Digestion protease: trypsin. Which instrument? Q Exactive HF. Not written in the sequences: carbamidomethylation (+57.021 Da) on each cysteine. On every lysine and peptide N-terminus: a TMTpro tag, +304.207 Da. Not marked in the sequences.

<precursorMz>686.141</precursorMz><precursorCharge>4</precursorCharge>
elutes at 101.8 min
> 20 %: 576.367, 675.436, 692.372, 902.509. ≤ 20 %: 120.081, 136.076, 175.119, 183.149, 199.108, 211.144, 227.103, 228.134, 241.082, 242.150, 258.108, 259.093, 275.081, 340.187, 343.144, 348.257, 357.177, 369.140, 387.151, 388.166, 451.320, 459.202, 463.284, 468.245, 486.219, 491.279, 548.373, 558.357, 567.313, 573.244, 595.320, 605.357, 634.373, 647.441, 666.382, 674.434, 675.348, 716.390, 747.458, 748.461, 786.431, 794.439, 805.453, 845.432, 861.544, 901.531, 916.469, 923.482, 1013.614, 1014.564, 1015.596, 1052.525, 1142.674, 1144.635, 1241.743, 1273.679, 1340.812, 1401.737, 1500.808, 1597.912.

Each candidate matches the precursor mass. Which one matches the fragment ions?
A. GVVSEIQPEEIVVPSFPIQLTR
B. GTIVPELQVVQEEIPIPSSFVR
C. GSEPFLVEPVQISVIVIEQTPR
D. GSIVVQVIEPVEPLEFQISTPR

Answer: B
How many b and y ions does each candidate match? 1 for A, 18 for B, 1 for C and 1 for D.

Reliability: 99%
Peak identities:
y1+	175.119
y5+	595.320
y6+	692.372
y7+	805.453
y8+	902.509
y9+	1015.596
y10+	1144.635
y11+	1273.679
y12+	1401.737
y13+	1500.808
b2+	463.284
b3+	576.367
b4+	675.436
b6+	901.531
b8+	1142.674
b9+	1241.743
b10+	1340.812
b12+	1597.912
y6-NH3+	675.348
b3-H2O+	558.357
a3+	548.373
a4+	647.441
int IP-CO	183.149
int PE-CO	199.108
int IP	211.144
int PE	227.103
int QV	228.134
int EE-H2O	241.082
int LQ	242.150
int QE	258.108
int EE	259.093
int PEL	340.187
int VQE	357.177
int QEE-H2O	369.140
int QEE	387.151
int PELQ	468.245
int VQEE	486.219
int PELQV	567.313
int PELQVV	666.382
imm(F)	120.081